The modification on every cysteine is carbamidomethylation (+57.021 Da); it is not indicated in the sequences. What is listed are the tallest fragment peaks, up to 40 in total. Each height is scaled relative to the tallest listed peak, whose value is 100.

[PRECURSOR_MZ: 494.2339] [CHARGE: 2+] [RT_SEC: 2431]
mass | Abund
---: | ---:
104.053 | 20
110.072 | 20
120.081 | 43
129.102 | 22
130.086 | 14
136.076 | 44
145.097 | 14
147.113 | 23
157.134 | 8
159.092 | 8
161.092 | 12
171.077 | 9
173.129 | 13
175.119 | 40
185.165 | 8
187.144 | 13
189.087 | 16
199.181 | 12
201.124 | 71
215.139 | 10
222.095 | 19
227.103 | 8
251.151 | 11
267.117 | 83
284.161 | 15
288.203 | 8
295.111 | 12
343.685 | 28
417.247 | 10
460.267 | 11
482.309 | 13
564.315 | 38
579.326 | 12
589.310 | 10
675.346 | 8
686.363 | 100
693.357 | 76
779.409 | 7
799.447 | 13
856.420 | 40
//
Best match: MYEFLER - 99%
Modified residues: none | Formula: C45H66N10O13S | Theoretical neutral mass: 986.4532 Da | Bond coverage: 5 of 6 | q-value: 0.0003 | Order not fixed by the main ion series: L5-E6
Fragment ions:
  104.053 imm. M
  120.081 imm. F
  136.076 imm. Y
  175.119 y1
  267.117 a2
  295.111 b2
  417.247 y3
  564.315 y4
  675.346 y5-18
  693.357 y5
  856.420 y6
Further peaks fit a co-eluting peptide: TSLPEWVR, 2+, precursor 494.27. Ions: b2 189.087, y3 460.267, y4 589.310, y5 686.363, y6 799.447

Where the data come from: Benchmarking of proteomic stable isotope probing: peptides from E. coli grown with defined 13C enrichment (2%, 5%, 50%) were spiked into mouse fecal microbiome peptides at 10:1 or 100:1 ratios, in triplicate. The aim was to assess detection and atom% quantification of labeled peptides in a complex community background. Conditions of this sample: organism: mouse gut microbiome with Escherichia coli spike-in; material: feces peptides spiked with E. coli peptides; treatment: 13C-labeled E. coli peptide spike-in; dose: 2 atom% 13C. Digestion was done with trypsin. Fragment spectra were generated by HCD and measured on Orbitrap Fusion.